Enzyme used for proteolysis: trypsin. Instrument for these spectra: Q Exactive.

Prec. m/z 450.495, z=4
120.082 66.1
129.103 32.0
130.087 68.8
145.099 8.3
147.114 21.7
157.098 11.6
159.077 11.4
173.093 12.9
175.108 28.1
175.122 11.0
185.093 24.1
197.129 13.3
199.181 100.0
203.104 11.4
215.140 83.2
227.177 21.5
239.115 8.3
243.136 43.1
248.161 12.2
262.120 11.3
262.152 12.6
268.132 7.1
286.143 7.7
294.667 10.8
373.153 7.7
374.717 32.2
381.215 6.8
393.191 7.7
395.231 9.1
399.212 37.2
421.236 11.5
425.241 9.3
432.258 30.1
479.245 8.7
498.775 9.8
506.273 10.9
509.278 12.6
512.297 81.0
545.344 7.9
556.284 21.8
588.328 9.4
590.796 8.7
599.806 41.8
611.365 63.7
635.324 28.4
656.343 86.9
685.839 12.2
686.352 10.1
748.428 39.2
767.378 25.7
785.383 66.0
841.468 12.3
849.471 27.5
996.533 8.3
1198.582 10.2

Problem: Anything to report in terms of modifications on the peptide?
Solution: Nope.

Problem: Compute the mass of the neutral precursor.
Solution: 1797.951 Da, found by subtracting 1.00728 from the m/z and multiplying the difference by 4.

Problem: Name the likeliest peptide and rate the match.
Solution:
1. LITTTASDFTHVLHSR [99%]

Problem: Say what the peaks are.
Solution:
199.181,a2
215.140,internal IT
512.297,y4
120.082,imm F
611.365,y5
599.806,y10^2
748.428,y6
399.212,y3
374.717,y6^2
635.324,y11^2
175.108,internal TT-CO
849.471,y7
185.093,internal TT-H2O
556.284,y9^2
227.177,b2
197.129,internal IT-H2O
173.093,internal TA
262.152,y2
159.077,internal AS
203.104,internal TT
175.122,y1
498.775,y8^2
425.241,y7^2
590.796,y10-H2O^2
145.099,internal TA-CO
239.115,internal TH
996.533,y8